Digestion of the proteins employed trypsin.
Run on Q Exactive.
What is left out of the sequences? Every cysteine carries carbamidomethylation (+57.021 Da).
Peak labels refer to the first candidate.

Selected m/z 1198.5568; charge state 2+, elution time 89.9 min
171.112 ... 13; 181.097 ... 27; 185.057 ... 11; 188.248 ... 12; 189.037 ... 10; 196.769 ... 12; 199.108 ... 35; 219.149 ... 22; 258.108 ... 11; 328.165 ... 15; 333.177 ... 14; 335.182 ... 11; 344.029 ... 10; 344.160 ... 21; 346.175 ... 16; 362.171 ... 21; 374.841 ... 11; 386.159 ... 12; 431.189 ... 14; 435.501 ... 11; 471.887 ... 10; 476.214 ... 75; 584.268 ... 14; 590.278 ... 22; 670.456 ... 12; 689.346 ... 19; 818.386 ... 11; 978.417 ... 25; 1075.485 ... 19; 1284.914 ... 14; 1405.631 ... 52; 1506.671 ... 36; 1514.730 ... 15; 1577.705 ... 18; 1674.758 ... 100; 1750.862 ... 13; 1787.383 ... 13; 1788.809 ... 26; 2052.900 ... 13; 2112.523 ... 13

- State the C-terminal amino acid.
  Lysine, written K.

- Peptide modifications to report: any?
  No.

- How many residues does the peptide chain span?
  The peptide is 21 residues long.

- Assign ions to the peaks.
  333.177 -> y3+ +ADK, 590.278 -> y5+ +QE, 689.346 -> y6+ +V, 818.386 -> y7+ +E, 978.417 -> y8+ +C, 1405.631 -> y12+, 1506.671 -> y13+ +T, 1577.705 -> y14+ +A, 1674.758 -> y15+ +P, 1788.809 -> y16+ +N, 2052.900 -> y18+ +TY, 1075.485 -> y19++ +P, 219.149 -> a2+, 171.112 -> int PT-CO, 181.097 -> int PT-H2O, 199.108 -> int PT, 258.108 -> int EQ, 328.165 -> int FPT-H2O, 344.160 -> int PTY-H2O, 346.175 -> int FPT, 362.171 -> int PTY, 476.214 -> int PTYN, 584.268 -> int PATGEQ

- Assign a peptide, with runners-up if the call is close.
  VFPTYNPATGEQICEVQEADK (99%)

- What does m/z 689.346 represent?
  It is y6+ at m/z 689.346: the last 6 residues (VQEADK), charge 1+.

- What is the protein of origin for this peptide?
  Aldehyde dehydrogenase 1 family, member A2 (A0A8C4FAC6), residues 85 to 105 (shared; other genes: 10).

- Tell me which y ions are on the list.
  y3, y5, y6, y7, y8, y12, y13, y14, y15, y16, y18 and y19.